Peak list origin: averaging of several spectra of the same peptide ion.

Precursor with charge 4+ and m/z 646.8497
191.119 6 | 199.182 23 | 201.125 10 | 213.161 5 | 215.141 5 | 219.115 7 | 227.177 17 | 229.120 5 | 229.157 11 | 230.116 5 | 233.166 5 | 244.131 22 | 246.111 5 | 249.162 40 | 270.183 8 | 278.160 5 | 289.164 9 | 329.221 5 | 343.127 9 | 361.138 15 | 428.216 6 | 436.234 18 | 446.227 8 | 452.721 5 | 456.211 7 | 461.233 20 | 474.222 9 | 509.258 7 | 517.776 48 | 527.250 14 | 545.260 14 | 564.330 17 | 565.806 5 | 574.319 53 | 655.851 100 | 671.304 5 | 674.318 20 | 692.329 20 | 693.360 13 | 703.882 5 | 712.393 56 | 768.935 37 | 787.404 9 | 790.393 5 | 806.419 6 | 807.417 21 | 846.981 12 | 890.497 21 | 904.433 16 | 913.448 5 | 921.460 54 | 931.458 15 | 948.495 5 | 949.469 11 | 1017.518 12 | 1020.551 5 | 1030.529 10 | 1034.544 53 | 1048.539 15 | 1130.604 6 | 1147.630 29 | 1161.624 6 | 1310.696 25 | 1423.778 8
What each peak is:
- 289.164: y2
- 436.234: y3
- 564.330: y4
- 807.417: y6
- 921.460: y7
- 461.233: y7^2
- 1034.544: y8
- 517.776: y8^2
- 1147.630: y9
- 574.319: y9^2
- 1310.696: y10
- 655.851: y10^2
- 1423.778: y11
- 712.393: y11^2
- 768.935: y12^2
- 846.981: y14^2
- 890.497: y15^2
- 246.111: b3
- 361.138: b4
- 474.222: b5
- 545.260: b6
- 692.329: b7
- 949.469: b10
- 1048.539: b11
- 1161.624: b12
- 790.393: y6-17
- 904.433: y7-17
- 452.721: y7-17^2
- 1017.518: y8-17
- 509.258: y8-17^2
- 1130.604: y9-17
- 565.806: y9-17^2
- 703.882: y11-17^2
- 343.127: b4-18
- 456.211: b5-18
- 527.250: b6-18
- 674.318: b7-18
- 787.404: b8-18
- 931.458: b10-18
- 1030.529: b11-18
- 446.227: a5
- 1020.551: a11
- 191.119: int(AF-28)
- 199.182: int(LL-28)
- 201.125: int(LS)
- 213.161: int(VL)
- 219.115: int(AF)
- 227.177: int(LL)
- 229.120: int(DI)
- 244.131: int(SGV)
- 270.183: int(GVL)
Peptide matches:
  SGTDIAFLSGVLLYLLNNEKFNR: 0.99
Molecular formula: C118H186N30O35 | Cleavages seen: 18 of 22

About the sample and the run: The sample was taken from Escherichia coli. The data were collected using HCD fragmentation.